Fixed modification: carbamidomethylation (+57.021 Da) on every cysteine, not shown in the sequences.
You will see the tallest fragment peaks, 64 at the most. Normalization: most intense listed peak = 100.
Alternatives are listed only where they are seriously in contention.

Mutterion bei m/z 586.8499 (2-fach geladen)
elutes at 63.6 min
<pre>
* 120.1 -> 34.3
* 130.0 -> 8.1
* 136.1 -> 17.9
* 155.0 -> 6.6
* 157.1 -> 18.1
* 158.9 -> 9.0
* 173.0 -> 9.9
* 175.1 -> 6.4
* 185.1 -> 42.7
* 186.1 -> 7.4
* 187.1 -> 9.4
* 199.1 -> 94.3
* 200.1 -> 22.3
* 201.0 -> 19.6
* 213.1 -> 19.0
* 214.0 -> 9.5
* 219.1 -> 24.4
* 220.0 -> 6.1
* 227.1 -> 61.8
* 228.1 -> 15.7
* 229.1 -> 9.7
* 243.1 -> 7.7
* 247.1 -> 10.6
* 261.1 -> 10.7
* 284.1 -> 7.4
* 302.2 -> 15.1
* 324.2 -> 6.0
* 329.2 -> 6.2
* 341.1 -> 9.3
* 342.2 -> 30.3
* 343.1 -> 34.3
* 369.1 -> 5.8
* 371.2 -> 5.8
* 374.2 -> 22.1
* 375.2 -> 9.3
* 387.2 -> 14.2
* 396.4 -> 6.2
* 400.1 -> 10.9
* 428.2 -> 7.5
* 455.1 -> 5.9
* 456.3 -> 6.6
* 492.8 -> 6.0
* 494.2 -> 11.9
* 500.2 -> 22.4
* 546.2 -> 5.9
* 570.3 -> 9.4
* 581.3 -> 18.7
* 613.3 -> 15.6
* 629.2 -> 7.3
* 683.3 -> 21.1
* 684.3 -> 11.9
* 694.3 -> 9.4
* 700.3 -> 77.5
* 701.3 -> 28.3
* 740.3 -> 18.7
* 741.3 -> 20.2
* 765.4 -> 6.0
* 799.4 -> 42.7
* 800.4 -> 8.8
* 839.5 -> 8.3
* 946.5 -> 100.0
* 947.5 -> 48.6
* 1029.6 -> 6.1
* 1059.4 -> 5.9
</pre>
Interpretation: LIFVSILSDR[+10.0083]
Conf.: confident, 99%
PTMs: a heavy SILAC label on R10; Monoisotopic mass: 1171.6840 Da; Taxon: Saccharomyces cerevisiae
Fragment assignments:
185.1 y1+
387.2 y3+
500.2 y4+
613.3 y5+
700.3 y6+
799.4 y7+
400.1 y7++
946.5 y8+
1059.4 y9+
227.1 b2+
374.2 b3+
369.1 y3-H2O+
683.3 y6-NH3+
455.1 b4-H2O+
456.3 b4-NH3+
199.1 a2+
120.1 immonium F
684.3 y6-NH3+ isotope
701.3 y6+ isotope
800.4 y7+ isotope
947.5 y8+ isotope

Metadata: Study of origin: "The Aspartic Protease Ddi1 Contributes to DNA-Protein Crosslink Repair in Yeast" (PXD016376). The biological material was derived from Saccharomyces cerevisiae. Sample details: material: chromatin fraction. Protease for the digest: trypsin. Instrument used: Orbitrap Fusion. Fragmentation used: HCD. Fragments were measured at unit resolution, so match them within 0.5 m/z.